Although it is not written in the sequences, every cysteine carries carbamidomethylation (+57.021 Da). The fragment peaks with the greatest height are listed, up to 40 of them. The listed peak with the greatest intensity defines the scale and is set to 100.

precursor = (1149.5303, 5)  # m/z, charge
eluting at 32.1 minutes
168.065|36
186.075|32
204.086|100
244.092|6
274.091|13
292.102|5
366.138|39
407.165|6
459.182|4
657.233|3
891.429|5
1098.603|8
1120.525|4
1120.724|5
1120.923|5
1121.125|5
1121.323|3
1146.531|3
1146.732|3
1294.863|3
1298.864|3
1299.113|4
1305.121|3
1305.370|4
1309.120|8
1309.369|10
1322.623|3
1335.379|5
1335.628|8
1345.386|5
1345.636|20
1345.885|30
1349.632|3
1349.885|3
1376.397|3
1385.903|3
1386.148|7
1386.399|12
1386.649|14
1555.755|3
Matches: unidentified
Precursor neutral mass: 5742.615 Da

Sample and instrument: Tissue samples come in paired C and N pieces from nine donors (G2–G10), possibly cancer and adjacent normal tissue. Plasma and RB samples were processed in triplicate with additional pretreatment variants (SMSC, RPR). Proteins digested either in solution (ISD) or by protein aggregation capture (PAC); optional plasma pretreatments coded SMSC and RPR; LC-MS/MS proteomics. Cleaved with trypsin. The experiment used HCD for fragmentation.